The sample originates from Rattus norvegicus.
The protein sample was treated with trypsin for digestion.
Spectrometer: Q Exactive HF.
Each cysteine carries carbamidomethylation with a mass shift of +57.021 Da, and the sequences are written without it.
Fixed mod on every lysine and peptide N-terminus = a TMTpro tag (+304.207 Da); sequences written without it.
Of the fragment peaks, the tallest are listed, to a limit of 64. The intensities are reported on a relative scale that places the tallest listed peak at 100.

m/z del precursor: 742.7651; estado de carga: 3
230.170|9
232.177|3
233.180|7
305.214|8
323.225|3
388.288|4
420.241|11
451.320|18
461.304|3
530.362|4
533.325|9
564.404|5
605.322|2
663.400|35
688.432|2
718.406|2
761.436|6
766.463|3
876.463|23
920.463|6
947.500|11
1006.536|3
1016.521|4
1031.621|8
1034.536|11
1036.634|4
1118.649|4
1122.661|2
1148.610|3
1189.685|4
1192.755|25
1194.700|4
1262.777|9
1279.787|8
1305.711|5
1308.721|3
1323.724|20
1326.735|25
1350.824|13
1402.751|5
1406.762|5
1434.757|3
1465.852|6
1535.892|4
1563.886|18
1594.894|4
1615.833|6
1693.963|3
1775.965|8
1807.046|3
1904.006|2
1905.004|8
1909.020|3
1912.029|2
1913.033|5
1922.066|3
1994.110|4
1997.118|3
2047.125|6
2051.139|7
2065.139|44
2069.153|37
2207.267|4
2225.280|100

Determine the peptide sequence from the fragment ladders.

Precursor: m/z 742.7651; charge: 3+; neutral mass: 2225.273 Da.

y ladder, read from the C-terminal end, beginning with water plus a proton (19.018):
y1 451.320: +432.302 = K(+304.21)
y3 663.400: +212.080 = perhaps D + P (order unknown)
y5 1192.755: +529.355 = perhaps K(+304.21) + P (order unknown)
y6 1279.787: +87.032 = S
y7 1350.824: +71.037 = A
y8 1465.852: +115.028 = D
y9 1594.894: +129.042 = E
y10 1693.963: +99.069 = V
y11 1807.046: +113.083 = L/I
Remaining mass between the last y ion and MH+: 419.23 = D with the terminal +304.21

We read the b series from the N-terminus, starting from a proton (1.007):
b1 420.241: +419.234 = D with the terminal +304.21
b2 533.325: +113.084 = L/I
b4 761.436: +228.111 = perhaps D + L/I, or E + V, or M + P (order unknown)
b5 876.463: +115.027 = D
b6 947.500: +71.037 = A
b7 1034.536: +87.036 = S
b9 1563.886: +529.350 = perhaps K(+304.21) + P (order unknown)
b11 1775.965: +212.079 = perhaps D + P (order unknown)
What remains between the final b ion and the whole peptide (MH+, less water)? 432.31 = K(+304.21)

These singly charged ions give only part of the sequence: DLVEDAS[529.350 Da][212.079 Da]K. Any L could be I.

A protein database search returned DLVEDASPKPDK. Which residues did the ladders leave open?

PK[TMTpro] accounts for the 529.350 gap (calc. 529.355).
PD accounts for the 212.079 gap (calc. 212.080).
Its calculated mass is 2225.272 Da, and the precursor gives 2225.273.

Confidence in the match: 99%
Annotated peaks: tag ion at 305.214, b1 at 420.241, y1 at 451.320, b2 at 533.325, y3 at 663.400, internal ASPK at 688.432, b4 at 761.436, b5 at 876.463, b6 at 947.500, a7 at 1006.536, b7-18 at 1016.521, b7 at 1034.536, y5 at 1192.755, y6 at 1279.787, y7 at 1350.824, y8 at 1465.852, a9 at 1535.892, b9 at 1563.886, y9 at 1594.894, y10 at 1693.963, b11 at 1775.965, y11 at 1807.046